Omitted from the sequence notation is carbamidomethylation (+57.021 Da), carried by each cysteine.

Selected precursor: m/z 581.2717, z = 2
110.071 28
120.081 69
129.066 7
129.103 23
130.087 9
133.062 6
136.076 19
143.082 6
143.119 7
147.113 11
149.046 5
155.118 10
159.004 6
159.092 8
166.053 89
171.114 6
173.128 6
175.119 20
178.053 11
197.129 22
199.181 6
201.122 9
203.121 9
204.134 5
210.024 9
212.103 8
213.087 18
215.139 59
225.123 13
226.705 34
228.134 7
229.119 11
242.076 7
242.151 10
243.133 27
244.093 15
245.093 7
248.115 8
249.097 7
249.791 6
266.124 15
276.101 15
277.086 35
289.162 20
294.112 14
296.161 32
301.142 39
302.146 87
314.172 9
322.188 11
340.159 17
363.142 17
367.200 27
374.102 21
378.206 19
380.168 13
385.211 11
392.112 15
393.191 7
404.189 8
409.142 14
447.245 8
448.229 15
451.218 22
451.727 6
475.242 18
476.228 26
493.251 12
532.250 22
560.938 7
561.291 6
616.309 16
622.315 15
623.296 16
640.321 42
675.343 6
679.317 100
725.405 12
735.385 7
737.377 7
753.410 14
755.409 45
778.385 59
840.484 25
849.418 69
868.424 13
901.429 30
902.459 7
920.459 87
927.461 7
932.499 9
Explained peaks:
166.053,y1
120.081,F immonium
640.321,b5
277.086,y2-NH3
110.071,H immonium
476.228,b4-NH3
475.242,b4-H2O
363.142,b3-NH3
623.296,b5-NH3
622.315,b5-H2O
266.124,b2
392.112,y3-NH3
276.101,y2-H2O
409.142,y3
294.112,y2
753.410,b6
868.424,b7
380.168,b3
493.251,b4
725.405,a6
248.115,b2-H2O
249.097,b2-NH3
735.385,b6-H2O
Assignment: QHNIFLDQM[Oxidation] - 99%
Matched intensity: 28%
Source protein: Kinesin-like protein KIF11 (KIF11, P52732)
Species: Homo sapiens
Observed mass: 1160.529 Da

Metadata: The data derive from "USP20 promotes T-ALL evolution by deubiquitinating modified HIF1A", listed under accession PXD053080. Taxonomy: Homo sapiens. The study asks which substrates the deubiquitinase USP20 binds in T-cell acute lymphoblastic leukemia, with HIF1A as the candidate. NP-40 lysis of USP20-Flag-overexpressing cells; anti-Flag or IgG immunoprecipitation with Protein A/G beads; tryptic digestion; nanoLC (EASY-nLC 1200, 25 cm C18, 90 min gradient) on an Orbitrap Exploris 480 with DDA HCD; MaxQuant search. Recorded for this sample: material: cell lysate immunoprecipitate; genotype: USP20-Flag overexpression; treatment: control IgG pull-down. Proteolysis was carried out with trypsin. The peptides were measured on Orbitrap Exploris 480. Fragments with a clear isotope pattern were recalculated as singly charged ions.